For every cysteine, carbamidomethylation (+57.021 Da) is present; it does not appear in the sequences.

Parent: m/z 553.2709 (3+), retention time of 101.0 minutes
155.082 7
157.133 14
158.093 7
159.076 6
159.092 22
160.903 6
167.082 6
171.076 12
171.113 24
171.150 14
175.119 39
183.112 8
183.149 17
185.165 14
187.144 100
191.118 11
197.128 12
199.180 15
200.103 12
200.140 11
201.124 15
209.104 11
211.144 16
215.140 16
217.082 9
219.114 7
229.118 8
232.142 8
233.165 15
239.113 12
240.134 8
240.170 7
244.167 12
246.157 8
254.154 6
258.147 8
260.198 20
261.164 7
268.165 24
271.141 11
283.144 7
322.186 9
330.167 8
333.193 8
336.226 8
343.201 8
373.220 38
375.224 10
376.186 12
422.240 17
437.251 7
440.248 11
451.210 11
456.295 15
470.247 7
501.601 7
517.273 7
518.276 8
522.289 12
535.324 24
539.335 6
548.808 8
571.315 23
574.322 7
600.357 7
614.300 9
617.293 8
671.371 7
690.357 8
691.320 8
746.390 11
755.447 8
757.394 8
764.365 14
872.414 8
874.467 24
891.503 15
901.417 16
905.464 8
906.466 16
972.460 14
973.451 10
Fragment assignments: y1 175.119, y3 373.220, y5 617.293, y6 764.365, y7 901.417, y7²⁺ 451.210, y8 972.460, b2 171.113, b7 757.394, y1-NH3 158.093, b3-H2O 254.154, a3 244.167, int(TDL) 330.167, imm(W) 159.092
Candidate peptides:
1) AVTDLWAHFEDPTR (0.99)
Mods: none; Elemental formula: C75H108N20O23; Matched intensity: 21%; Source protein: Predicted esterase of the alpha-beta hydrolase superfamily (Rmet_0151, Q1LS39); Observed mass: 1656.791 Da; Order not shown by the fragments: A1-V2, T3-W6, E10-D11, P12-T13

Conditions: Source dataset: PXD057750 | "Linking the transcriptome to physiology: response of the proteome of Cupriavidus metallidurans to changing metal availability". The sample originates from Cupriavidus metallidurans CH34. Experimental condition: medium: Tris-buffered mineral salt medium with sodium gluconate. Enzyme used for proteolysis: trypsin. Recorded with HCD fragmentation (instrument: Orbitrap Exploris 480).